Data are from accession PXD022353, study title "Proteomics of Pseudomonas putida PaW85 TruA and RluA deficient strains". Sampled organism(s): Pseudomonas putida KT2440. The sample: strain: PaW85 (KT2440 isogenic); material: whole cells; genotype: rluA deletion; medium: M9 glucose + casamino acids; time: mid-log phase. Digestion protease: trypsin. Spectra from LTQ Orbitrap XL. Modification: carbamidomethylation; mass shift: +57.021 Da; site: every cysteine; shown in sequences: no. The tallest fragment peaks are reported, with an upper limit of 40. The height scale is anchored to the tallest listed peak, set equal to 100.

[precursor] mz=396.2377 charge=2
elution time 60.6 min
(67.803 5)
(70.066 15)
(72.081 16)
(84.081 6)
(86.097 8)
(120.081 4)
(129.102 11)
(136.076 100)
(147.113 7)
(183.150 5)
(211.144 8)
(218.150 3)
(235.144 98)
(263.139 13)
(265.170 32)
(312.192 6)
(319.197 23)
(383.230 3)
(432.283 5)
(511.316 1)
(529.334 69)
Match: YVPLTAK
ID confidence: very strong
Competing matches: none
Monoisotopic mass: 790.4589 Da
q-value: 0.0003
Species: Pseudomonas putida
Order not shown by the fragments: Y1-V2
Fragment matches:
(67.803 5) <n/a>
(70.066 15) <imm P>
(72.081 16) <imm V>
(84.081 6) <imm K-NH3>
(86.097 8) <imm L/I>
(120.081 4) <n/a>
(129.102 11) <y1-H2O>
(136.076 100) <imm Y>
(147.113 7) <y1>
(183.150 5) <internal PL-CO>
(211.144 8) <internal PL>
(218.150 3) <y2>
(235.144 98) <a2>
(263.139 13) <b2>
(265.170 32) <y5++>
(312.192 6) <internal PLT>
(319.197 23) <y3>
(383.230 3) <internal PLTA>
(432.283 5) <y4>
(511.316 1) <n/a>
(529.334 69) <y5>